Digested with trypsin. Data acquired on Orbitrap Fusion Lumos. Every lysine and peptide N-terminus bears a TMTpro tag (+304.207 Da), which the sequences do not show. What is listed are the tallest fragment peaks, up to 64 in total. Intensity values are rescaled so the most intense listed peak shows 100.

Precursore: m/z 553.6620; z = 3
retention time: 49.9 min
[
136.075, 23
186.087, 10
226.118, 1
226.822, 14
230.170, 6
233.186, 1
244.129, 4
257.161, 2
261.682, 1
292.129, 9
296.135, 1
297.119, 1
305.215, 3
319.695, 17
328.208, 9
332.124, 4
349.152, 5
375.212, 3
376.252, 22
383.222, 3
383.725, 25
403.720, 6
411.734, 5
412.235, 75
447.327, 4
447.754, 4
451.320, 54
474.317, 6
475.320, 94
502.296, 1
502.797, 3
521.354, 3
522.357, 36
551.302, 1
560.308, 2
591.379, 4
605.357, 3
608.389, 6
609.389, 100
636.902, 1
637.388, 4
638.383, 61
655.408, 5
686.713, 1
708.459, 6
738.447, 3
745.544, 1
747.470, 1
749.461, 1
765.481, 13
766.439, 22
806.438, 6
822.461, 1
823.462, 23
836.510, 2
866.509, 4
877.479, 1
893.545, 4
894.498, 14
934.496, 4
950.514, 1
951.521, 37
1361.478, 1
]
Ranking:
1) AVYQGAGVSAK	0.99
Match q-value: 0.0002
Measured neutral mass: 1657.964 Da
Order not shown by the fragments: none
Peak identities: 609.389: y3, 475.320: b2, 638.383: b3, 451.320: y1, 951.521: b7, 522.357: y2, 136.075: immonium Y, 823.462: b5, 376.252: b1, 766.439: b4, 894.498: b6, 765.481: y5, 186.087: int QG, 292.129: int YQ, 806.438: b5-NH3, 708.459: y4, 349.152: int YQG, 591.379: y3-H2O, 244.129: int GVS, 447.327: a2, 893.545: y7, 934.496: b7-NH3, 866.509: a6, 738.447: a4, 305.215: whole tag, 836.510: y6, 226.118: int GVS-H2O, 261.682: y2^2+, 747.470: y5-H2O, 877.479: b6-NH3, 502.296: y8-H2O^2+